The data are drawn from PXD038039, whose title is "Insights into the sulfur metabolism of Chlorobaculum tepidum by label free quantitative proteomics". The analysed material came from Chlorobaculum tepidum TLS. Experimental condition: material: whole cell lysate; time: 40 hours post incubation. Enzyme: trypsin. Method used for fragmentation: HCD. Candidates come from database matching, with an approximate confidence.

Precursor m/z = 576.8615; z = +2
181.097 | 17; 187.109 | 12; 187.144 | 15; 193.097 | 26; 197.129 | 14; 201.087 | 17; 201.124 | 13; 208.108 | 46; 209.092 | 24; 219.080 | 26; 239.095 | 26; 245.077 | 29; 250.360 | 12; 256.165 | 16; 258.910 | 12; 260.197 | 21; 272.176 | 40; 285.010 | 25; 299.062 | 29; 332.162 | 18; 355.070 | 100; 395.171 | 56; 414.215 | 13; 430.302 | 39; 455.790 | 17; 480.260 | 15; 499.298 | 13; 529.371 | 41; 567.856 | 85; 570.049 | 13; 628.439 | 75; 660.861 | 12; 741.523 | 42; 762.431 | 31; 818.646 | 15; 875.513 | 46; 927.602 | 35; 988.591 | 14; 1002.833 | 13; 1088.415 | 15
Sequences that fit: {"QPWIVVGLLK": "99%"}
Modified residues: none; Elemental formula: C57H93N13O12; Theoretical neutral mass: 1151.7067 Da; Share of listed intensity explained: 52%; Cleavages seen: 6 of 9; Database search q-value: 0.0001; Protein's organism: Chlorobaculum tepidum; Precursor neutral mass: 1151.708 Da; Residues the ladder does not order: Q1-P2, G7-L8, L9-K10
Labelled peaks:
260.197,y2 +LK
430.302,y4 +GL
529.371,y5 +V
628.439,y6 +V
741.523,y7 +I
927.602,y8 +W
455.790,y8-NH3++
208.108,b2-H2O
209.092,b2-NH3
395.171,b3-NH3
762.431,b7-H2O
875.513,b8-H2O
988.591,b9-H2O
567.856,parent-H2O++
256.165,int(VVG)